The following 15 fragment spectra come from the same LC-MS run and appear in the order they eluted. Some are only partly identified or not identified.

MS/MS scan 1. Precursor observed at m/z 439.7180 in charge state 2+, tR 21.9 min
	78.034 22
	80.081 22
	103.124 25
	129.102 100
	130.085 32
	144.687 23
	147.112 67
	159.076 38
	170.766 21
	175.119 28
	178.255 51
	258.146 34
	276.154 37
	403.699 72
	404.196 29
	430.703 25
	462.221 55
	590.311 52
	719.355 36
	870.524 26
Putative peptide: ASEKGEEK with an M+1 precursor
Probability: 90%
Not ruled out: ASEKDAEK with an M+1 precursor (10%)
Another sequence also explains some of the peaks.
Modified residues: none
Identified fragments for the first candidate: 147.112 = y1; 276.154 = y2; 462.221 = y4; 590.311 = y5; 719.355 = y6; 403.699 = y7^2; 159.076 = b2; 129.102 = y1-H2O; 130.085 = y1-NH3; 258.146 = y2-H2O; 430.703 = precursor-NH3^2

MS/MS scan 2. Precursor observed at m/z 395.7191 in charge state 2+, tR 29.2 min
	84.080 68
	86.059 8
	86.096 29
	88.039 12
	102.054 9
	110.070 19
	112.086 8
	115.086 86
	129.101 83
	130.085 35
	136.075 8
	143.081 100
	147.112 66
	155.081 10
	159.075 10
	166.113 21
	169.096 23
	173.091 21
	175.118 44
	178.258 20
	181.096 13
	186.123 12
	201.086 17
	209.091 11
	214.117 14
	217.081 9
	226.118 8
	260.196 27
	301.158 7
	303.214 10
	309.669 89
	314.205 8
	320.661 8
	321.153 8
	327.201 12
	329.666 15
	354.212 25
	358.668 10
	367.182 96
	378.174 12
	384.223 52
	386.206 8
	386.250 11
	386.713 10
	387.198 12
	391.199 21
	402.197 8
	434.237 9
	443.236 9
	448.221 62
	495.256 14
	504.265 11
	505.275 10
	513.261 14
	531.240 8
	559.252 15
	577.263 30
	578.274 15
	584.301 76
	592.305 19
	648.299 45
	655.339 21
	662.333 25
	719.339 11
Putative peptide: KGTN[+0.9840]EIK
Probability: 99%
Not ruled out: none
Modified residues: deamidation on N4
Identified fragments: 147.112 = y1; 260.196 = y2; 504.265 = y4; 662.333 = y6; 186.123 = b2; 402.197 = b4; 531.240 = b5; 129.101 = y1-H2O; 130.085 = y1-NH3; 169.096 = b2-NH3; 386.713 = precursor-H2O^2; 84.080 = imm(K-NH3); 86.096 = imm(L/I); 102.054 = imm(E)

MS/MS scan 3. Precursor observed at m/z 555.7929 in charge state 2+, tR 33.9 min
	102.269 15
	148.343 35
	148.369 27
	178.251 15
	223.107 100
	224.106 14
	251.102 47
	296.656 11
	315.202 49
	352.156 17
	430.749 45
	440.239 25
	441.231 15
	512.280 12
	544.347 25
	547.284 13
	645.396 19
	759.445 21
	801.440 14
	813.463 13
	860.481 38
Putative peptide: YSTIVAVRDS
Probability: 50%
Not ruled out: none
Identified fragments: 547.284 = y5; 759.445 = y7; 860.481 = y8; 430.749 = y8^2; 251.102 = b2; 352.156 = b3; 223.107 = a2

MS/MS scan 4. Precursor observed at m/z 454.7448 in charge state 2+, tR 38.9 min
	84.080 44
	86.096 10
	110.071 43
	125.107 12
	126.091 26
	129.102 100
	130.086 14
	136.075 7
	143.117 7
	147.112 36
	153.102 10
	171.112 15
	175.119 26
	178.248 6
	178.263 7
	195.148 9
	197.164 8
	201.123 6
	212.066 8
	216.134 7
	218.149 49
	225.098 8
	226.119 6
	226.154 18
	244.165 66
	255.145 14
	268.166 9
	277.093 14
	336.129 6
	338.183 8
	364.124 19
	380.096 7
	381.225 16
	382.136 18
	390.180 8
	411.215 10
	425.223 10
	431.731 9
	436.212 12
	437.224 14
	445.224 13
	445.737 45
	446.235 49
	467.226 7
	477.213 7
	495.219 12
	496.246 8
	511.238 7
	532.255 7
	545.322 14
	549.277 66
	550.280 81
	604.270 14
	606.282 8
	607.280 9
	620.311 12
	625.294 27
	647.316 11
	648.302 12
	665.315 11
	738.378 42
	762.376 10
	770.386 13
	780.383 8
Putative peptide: [+42.0106]-KLEDHPK
Probability: 85%
Not ruled out: none
Modified residues: acetylation on the N-terminus
Identified fragments: 147.112 = y1; 244.165 = y2; 381.225 = y3; 496.246 = y4; 625.294 = y5; 738.378 = y6; 171.112 = b1; 665.315 = b5; 762.376 = b6; 129.102 = y1-H2O; 130.086 = y1-NH3; 226.154 = y2-H2O; 607.280 = y5-H2O; 511.238 = b4-NH3; 647.316 = b5-H2O; 648.302 = b5-NH3; 143.117 = a1; 445.737 = precursor-H2O^2; 446.235 = precursor-NH3^2; 364.124 = int. EDH-H2O; 382.136 = int. EDH; 495.219 = int. LEDH; 84.080 = imm(K-NH3); 86.096 = imm(L/I); 110.071 = imm(H)

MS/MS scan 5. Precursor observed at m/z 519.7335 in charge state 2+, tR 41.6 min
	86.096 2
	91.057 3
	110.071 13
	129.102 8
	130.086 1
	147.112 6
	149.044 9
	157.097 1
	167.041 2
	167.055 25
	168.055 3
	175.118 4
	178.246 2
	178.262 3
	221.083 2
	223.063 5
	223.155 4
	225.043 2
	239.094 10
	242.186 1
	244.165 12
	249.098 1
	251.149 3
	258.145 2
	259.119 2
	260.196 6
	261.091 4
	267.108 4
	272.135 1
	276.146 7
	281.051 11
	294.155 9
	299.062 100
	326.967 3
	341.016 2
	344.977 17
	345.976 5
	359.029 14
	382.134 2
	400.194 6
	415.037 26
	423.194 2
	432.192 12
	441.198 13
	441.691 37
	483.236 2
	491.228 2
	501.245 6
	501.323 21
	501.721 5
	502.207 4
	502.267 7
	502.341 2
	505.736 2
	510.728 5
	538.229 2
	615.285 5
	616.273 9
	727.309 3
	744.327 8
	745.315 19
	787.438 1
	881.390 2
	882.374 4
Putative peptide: GVHQ[+0.9840]DPNDR
Probability: 75%
Not ruled out: none
Identified fragments: 175.118 = y1; 501.245 = y4; 616.273 = y5; 745.315 = y6; 882.374 = y7; 441.691 = y7^2; 491.228 = y8^2; 157.097 = b2; 294.155 = b3; 423.194 = b4; 538.229 = b5; 272.135 = y2-H2O; 483.236 = y4-H2O; 727.309 = y6-H2O; 276.146 = b3-H2O; 129.102 = a2; 510.728 = precursor-H2O^2; 110.071 = imm(H)

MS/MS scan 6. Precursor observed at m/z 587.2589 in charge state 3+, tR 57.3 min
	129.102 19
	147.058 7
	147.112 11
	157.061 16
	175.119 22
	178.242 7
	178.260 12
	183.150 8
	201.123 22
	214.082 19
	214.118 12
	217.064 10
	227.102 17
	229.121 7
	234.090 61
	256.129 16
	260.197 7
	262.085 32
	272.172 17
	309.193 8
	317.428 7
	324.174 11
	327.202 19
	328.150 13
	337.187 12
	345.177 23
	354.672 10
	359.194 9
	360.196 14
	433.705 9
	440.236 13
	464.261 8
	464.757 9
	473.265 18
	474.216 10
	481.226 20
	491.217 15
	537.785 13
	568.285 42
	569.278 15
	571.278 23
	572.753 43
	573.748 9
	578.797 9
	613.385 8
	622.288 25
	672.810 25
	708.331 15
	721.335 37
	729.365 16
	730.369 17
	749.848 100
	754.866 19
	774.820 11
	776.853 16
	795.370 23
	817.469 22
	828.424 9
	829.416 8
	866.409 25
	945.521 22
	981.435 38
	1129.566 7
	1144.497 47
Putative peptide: SC[+71.0371]GPTVYDASHMGHAR
Probability: 90%
Not ruled out: none
Identified fragments: 175.119 = y1; 440.236 = y4; 571.278 = y5; 708.331 = y6; 354.672 = y6^2; 795.370 = y7; 866.409 = y8; 433.705 = y8^2; 981.435 = y9; 491.217 = y9^2; 1144.497 = y10; 572.753 = y10^2; 622.288 = y11^2; 672.810 = y12^2; 721.335 = y13^2; 481.226 = y13^3; 749.848 = y14^2; 262.085 = b2; 234.090 = a2; 201.123 = int. TV; 256.129 = int. GPT

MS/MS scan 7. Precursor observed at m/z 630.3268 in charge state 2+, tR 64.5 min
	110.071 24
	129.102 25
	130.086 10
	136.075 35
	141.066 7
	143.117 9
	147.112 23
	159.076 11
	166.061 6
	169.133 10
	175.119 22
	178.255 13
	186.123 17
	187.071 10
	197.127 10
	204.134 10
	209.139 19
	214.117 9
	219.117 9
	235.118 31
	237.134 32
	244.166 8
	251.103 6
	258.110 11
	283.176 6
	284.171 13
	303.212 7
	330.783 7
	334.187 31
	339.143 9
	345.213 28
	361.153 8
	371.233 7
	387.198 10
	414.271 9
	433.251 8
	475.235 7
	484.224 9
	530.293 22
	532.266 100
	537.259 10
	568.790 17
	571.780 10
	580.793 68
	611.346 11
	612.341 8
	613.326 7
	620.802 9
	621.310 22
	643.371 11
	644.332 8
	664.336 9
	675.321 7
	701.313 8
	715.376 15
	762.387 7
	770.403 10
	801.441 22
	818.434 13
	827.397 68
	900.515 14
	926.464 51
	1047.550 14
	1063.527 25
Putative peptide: VPHVYTMSPTK
Probability: 99%
Not ruled out: none
Modified residues: none
Identified fragments: 147.112 = y1; 345.213 = y3; 664.336 = y6; 827.397 = y7; 926.464 = y8; 1063.527 = y9; 532.266 = y9^2; 580.793 = y10^2; 197.127 = b2; 334.187 = b3; 433.251 = b4; 129.102 = y1-H2O; 130.086 = y1-NH3; 571.780 = y10-H2O^2; 169.133 = a2; 209.139 = int. HV-CO; 235.118 = int. PH; 237.134 = int. HV; 110.071 = imm(H); 136.075 = imm(Y)

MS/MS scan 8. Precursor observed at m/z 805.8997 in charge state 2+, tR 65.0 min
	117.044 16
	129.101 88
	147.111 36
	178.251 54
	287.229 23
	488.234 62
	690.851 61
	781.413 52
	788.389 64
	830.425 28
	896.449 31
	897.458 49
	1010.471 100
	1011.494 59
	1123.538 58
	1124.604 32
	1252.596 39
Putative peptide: TEKEINN[+0.9840]GEFTSIK
Probability: 95%
Not ruled out: none
Modified residues: deamidation on N7
Identified fragments: 147.111 = y1; 781.413 = y7; 896.449 = y8; 1010.471 = y9; 1252.596 = y11; 690.851 = y12^2; 488.234 = b4; 129.101 = y1-H2O

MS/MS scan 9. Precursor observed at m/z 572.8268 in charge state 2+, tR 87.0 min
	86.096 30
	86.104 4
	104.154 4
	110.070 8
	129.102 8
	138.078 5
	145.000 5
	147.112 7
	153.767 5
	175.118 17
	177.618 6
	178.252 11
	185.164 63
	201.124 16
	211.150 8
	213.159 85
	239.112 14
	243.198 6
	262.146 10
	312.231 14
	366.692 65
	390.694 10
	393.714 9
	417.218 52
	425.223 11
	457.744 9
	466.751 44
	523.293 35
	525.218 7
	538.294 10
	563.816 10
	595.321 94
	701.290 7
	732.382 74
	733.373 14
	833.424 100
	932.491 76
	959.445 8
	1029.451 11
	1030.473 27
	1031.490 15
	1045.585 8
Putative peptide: VLVTHGIYSR
Probability: 99%
Not ruled out: none
Modified residues: none
Identified fragments: 175.118 = y1; 262.146 = y2; 538.294 = y4; 595.321 = y5; 732.382 = y6; 366.692 = y6^2; 833.424 = y7; 417.218 = y7^2; 932.491 = y8; 466.751 = y8^2; 1045.585 = y9; 523.293 = y9^2; 213.159 = b2; 312.231 = b3; 457.744 = y8-H2O^2; 185.164 = a2; 563.816 = precursor-H2O^2; 201.124 = int. VT; 239.112 = int. TH; 86.096 = imm(L/I); 110.070 = imm(H)

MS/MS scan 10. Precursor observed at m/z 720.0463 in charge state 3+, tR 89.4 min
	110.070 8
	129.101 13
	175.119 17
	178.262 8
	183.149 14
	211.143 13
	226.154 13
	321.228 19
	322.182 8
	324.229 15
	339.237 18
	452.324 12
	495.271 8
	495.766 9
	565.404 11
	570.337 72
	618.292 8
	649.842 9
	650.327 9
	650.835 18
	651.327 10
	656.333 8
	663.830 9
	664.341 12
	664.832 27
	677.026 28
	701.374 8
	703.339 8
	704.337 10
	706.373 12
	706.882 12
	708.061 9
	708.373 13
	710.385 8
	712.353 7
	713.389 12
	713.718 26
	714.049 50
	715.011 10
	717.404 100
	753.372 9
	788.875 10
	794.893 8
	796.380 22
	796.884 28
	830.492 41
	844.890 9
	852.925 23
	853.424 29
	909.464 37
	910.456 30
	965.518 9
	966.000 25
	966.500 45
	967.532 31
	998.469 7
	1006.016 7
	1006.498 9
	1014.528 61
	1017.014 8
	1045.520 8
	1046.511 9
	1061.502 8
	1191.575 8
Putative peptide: KPILISAAEEDHIFPANLR, carrying an aluminium ion in place of three protons (+23.958 Da) at an undetermined site
Probability: 90%
Not ruled out: none
Identified fragments: 175.119 = y1; 570.337 = y5; 717.404 = y6; 830.492 = y7; 967.532 = y8; 618.292 = y10^2; 910.456 = y16^2; 226.154 = b2; 339.237 = b3; 452.324 = b4; 565.404 = b5; 1191.575 = b11; 664.832 = b12^2; 794.893 = b14^2; 844.890 = y15-H2O^2; 1006.498 = y18-H2O^2; 321.228 = b3-H2O; 712.353 = b13-H2O^2; 714.049 = precursor-H2O^3; 183.149 = int. PI-CO; 211.143 = int. PI; 324.229 = int. PIL; 495.271 = int. HIFP; 110.070 = imm(H)

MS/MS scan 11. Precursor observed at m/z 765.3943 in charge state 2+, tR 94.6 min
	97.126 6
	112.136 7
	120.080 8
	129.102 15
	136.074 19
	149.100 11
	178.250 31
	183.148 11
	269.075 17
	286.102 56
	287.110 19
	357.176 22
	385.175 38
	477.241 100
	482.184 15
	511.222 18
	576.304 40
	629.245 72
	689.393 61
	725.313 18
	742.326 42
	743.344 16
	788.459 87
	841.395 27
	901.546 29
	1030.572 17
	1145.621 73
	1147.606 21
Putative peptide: unidentified

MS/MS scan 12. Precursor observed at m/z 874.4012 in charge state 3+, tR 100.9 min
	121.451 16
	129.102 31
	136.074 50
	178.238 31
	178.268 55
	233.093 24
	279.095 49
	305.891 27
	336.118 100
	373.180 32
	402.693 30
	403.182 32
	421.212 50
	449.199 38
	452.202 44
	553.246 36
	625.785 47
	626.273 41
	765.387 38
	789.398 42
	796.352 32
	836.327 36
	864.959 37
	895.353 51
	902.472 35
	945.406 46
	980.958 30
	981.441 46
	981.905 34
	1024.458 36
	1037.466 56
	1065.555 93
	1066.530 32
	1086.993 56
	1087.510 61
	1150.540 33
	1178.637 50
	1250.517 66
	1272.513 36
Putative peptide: YDGIVLATMGAGSLPEEVNETC[+71.0371]MK and a sodium ion in place of a proton (+21.982 Da), position not fixed by the fragments
Probability: 40%
Not ruled out: none
Identified fragments: 452.202 = y3; 553.246 = y4; 1024.458 = y8; 1272.513 = y10; 945.406 = y17^2; 1037.466 = y19^2; 1086.993 = y20^2; 279.095 = b2; 336.118 = b3; 449.199 = b4; 129.102 = y1-H2O; 136.074 = imm(Y)

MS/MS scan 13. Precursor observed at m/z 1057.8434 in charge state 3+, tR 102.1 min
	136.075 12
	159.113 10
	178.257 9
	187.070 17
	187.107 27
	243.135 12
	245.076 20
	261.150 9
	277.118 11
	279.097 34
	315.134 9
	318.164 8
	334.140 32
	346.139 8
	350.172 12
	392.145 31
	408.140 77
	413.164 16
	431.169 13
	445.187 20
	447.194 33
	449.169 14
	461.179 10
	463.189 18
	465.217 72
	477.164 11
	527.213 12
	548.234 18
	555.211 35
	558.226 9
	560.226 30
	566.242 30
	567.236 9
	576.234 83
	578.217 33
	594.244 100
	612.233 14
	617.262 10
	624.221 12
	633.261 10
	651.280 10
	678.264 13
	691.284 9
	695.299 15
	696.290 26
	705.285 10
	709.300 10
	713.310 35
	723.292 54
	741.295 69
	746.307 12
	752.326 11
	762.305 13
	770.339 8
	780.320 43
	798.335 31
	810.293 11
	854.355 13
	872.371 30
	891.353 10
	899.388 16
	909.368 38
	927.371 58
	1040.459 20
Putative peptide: unknown

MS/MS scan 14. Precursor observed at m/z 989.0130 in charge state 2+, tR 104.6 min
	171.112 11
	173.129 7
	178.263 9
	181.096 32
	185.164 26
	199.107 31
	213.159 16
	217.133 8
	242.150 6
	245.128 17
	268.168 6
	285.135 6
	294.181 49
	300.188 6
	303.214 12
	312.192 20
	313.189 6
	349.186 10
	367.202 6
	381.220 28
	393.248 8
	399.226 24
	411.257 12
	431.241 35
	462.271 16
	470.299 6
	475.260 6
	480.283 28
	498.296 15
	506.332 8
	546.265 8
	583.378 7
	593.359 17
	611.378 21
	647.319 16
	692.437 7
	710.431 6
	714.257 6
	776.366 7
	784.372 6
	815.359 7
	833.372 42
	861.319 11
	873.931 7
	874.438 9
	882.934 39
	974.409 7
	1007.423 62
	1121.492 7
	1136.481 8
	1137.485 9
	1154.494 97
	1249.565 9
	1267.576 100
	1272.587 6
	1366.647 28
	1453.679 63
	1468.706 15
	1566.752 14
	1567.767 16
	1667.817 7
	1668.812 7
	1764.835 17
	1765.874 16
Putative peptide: VLPTLSVLFC[+71.0371]GETDHFK
Probability: 40%
Not ruled out: none
Identified fragments: 294.181 = y2; 431.241 = y3; 546.265 = y4; 647.319 = y5; 776.366 = y6; 833.372 = y7; 1007.423 = y8; 1154.494 = y9; 1267.576 = y10; 1366.647 = y11; 1453.679 = y12; 1566.752 = y13; 1667.817 = y14; 1764.835 = y15; 882.934 = y15^2; 213.159 = b2; 411.257 = b4; 611.378 = b6; 710.431 = b7; 815.359 = y7-H2O; 1136.481 = y9-H2O; 1137.485 = y9-NH3; 1249.565 = y10-H2O; 873.931 = y15-H2O^2; 874.438 = y15-NH3^2; 393.248 = b4-H2O; 506.332 = b5-H2O; 593.359 = b6-H2O; 692.437 = b7-H2O; 185.164 = a2; 583.378 = a6; 171.112 = int. PT-CO; 181.096 = int. PT-H2O; 199.107 = int. PT; 285.135 = int. HF; 312.192 = int. LPT; 399.226 = int. PTLS; 1567.767 = y13 isotope; 1668.812 = y14 isotope

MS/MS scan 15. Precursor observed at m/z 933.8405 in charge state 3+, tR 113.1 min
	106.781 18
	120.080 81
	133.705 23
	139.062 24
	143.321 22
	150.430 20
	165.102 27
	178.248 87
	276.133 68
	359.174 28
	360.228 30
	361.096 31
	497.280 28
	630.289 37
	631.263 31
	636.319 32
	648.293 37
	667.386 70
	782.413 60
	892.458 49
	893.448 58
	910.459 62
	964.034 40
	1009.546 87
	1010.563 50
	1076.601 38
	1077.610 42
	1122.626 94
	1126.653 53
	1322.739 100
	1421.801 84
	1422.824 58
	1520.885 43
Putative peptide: GDFQTVLISGFNVVSLLVQN[+0.9840]GLHNVK
Probability: 90%
Not ruled out: none
Modified residues: deamidation on N20
Identified fragments: 360.228 = y3; 497.280 = y4; 667.386 = y6; 782.413 = y7; 910.459 = y8; 1009.546 = y9; 1122.626 = y10; 1322.739 = y12; 1421.801 = y13; 1520.885 = y14; 1076.601 = y20^2; 648.293 = b6; 893.448 = y8-NH3; 630.289 = b6-H2O; 631.263 = b6-NH3; 276.133 = int. FQ; 120.080 = imm(F)

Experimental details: Recorded for this sample: organism: Saccharomyces cerevisiae. Enzyme: trypsin. Fragmentation | HCD.